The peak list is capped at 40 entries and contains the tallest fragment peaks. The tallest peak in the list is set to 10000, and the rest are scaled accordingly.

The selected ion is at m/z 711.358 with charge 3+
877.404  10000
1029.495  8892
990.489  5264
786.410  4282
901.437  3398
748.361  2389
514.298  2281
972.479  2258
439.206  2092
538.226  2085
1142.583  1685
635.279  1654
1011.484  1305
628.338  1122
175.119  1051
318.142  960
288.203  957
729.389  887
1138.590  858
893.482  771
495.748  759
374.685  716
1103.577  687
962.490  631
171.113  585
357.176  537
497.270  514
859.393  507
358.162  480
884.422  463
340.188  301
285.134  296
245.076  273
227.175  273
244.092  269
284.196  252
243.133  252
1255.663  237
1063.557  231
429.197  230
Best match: HGIDDPLEILGAN[+0.9840]GTNPELR 99%
Formula: C91H146N26O33 | Explained intensity: 94% | Backbone bonds with an ion: 14 of 19 | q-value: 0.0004 | From protein: Heat shock protein DnaJ domain protein (Pden_1874, A1B375) | Organism: Paracoccus denitrificans | Precursor neutral mass: 2131.052 Da | Residues whose order the peaks leave open: H1-D5, P17-E18
Explained peaks: internal GI 171.11 | y1 175.12 | internal IL 227.18 | internal LE 243.13 | internal GAN[+0.9840] 244.09 | internal ILG 284.20 | y2 288.20 | b6^2 318.14 | internal PLE 340.19 | internal LGAN[+0.9840] 357.18 | b7^2 374.69 | b8^2 439.21 | b9^2 495.75 | y4-NH3 497.27 | y4 514.30 | b5 538.23 | y5 628.34 | b6 635.28 | y6 729.39 | b7 748.36 | y7 786.41 | b8-H2O 859.39 | b8 877.40 | y8 901.44 | a9 962.49 | y9 972.48 | b9 990.49 | y10-H2O 1011.48 | y10 1029.50 | b10 1103.58 | y11 1142.58 | y12 1255.66

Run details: Species: Paracoccus denitrificans SD1. Experimental condition: material: cells. Digested with trypsin. Instrument and fragmentation method: Orbitrap Exploris 480, HCD.